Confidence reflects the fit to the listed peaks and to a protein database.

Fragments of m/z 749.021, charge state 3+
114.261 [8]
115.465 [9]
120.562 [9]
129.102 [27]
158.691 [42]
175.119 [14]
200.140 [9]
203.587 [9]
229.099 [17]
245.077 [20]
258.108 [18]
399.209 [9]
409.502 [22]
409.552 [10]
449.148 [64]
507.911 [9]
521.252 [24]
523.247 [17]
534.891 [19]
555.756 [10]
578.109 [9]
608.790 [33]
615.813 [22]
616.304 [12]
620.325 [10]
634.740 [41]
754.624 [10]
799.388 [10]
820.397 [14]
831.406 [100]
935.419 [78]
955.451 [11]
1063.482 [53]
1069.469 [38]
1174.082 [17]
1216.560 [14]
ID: DEPAKAGEAAELQDAEVESSAK, 0.90
Modifications: none
Chemical formula: C92H149N25O40
Matched intensity: 37%
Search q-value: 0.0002
From protein: Opioid growth factor receptor (OGFR, Q9NZT2)
Protein's organism: Homo sapiens
Residues whose order the peaks leave open: D1-E2, P3-E11, A15-E16, E18-K22
Identified fragments: 521.25 = y5; 620.33 = y6; 820.40 = y8; 935.42 = y9; 1063.48 = y10; 245.08 = b2; 1069.47 = b11; 129.10 = y1-18; 200.14 = y2-18; 523.25 = b5-18; 258.11 = internal-AGE

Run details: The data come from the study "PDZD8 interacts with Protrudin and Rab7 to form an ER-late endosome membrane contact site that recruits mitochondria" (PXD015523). Sample: Homo sapiens. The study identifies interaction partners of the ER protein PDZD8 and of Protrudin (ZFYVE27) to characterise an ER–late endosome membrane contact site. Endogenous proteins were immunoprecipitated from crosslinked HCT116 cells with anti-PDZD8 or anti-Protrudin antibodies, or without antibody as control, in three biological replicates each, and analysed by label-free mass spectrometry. The sample: strain: HCT116; material: cells; treatment: DSP crosslinking; extract: immunoprecipitation, on-bead tryptic digest. Proteolysis was carried out with trypsin. Tandem mass spectra were obtained on Q Exactive Plus. The peak lists were processed by MaxQuant, which moves fragments of known charge to their 1+ m/z.